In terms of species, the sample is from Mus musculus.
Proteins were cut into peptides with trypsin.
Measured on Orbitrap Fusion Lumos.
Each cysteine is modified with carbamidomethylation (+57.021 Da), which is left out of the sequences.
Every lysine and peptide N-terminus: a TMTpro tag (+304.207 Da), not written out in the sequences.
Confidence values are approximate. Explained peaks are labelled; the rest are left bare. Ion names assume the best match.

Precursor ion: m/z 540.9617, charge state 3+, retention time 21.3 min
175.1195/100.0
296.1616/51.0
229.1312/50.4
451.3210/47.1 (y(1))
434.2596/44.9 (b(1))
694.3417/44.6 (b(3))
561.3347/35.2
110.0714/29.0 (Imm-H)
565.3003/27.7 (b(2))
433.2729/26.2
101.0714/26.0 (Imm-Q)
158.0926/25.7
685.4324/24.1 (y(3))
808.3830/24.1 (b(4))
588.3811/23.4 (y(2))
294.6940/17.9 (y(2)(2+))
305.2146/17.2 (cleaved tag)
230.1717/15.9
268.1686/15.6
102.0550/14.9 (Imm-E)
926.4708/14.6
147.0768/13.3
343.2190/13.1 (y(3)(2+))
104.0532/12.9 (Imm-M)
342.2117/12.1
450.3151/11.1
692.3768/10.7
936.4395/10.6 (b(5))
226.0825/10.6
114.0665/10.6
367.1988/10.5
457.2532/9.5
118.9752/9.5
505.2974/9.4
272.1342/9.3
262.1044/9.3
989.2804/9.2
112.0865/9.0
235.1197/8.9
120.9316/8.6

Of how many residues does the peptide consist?
Peptide length = 8 residues.

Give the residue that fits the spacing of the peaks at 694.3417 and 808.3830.
Delta = 114.0413; match: asparagine (N) (residue mass 114.0429).

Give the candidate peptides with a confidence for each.
EMENQPHK
Probability: 99%
Other candidates: none

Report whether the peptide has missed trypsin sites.
No.